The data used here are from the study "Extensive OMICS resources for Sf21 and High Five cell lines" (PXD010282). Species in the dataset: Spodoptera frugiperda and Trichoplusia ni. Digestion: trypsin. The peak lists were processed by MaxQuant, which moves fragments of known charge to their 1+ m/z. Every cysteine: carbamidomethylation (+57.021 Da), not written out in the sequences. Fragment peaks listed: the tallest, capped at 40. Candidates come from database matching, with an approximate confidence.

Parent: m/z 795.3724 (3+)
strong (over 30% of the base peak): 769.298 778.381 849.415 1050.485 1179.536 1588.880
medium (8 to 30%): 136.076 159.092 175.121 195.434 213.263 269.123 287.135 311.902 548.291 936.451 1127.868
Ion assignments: y1+ 175.121, y4+ 548.291, y6+ 778.381, y7+ 849.415, y8+ 936.451, y9+ 1050.485, y10+ 1179.536, b3+ 287.135, b3-H2O+ 269.123, immonium Y 136.076
Peptide: ANTLQGYSEQIENSATEMLER, probability 0.90
Elemental formula: C98H158N28O39S; Error: -0.3 ppm; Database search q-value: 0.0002; Protein match: Talin-1 isoform X1 (LOC113499982, A0A7E5W6Y1); Order not fixed by the main ion series: A1-T3, L4-I11, T16-E17, M18-E20